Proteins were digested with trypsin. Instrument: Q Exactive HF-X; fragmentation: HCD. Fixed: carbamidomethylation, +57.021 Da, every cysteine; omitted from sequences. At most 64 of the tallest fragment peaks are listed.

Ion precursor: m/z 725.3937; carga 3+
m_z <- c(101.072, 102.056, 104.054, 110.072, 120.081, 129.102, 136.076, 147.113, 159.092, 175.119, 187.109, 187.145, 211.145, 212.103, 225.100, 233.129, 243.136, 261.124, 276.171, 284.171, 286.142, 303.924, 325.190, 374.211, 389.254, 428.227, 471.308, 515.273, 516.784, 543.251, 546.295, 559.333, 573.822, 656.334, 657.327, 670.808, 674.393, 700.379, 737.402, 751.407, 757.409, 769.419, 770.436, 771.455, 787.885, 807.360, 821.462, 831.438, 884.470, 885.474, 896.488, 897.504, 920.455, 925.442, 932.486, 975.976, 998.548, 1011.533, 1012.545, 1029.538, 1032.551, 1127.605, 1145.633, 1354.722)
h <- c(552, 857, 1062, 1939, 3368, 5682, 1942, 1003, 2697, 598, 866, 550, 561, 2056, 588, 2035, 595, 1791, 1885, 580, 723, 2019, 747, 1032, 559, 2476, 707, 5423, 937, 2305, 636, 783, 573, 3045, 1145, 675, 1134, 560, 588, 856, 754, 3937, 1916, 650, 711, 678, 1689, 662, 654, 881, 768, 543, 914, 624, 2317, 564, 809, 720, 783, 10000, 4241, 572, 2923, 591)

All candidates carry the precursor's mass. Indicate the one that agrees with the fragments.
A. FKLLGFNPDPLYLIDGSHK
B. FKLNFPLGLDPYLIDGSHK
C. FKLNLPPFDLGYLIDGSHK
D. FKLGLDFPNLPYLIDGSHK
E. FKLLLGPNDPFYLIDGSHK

FKLGLDFPNLPYLIDGSHK, choice D.

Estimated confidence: secure
Peak assignments:
147.113,y1 +K
284.171,y2 +H
428.227,y4 +GS
543.251,y5 +D
656.334,y6 +I
769.419,y7 +L
932.486,y8 +Y
1029.538,y9 +P
515.273,y9++
276.171,b2 +FK
389.254,b3 +L
674.393,b6 +GLD
821.462,b7 +F
1032.551,b9 +PN
516.784,b9++
1145.633,b10 +L
129.102,y1-H2O
751.407,y7-H2O
1011.533,y9-H2O
884.470,y16-H2O++
1127.605,b10-H2O
211.145,int. LP
212.103,int. PN
225.100,int. SH
233.129,int. PY-CO
261.124,int. PY
286.142,int. GLD
325.190,int. PNL
374.211,int. LPY
110.072,imm(H)
120.081,imm(F)
136.076,imm(Y)
1012.545,y9-H2O M+1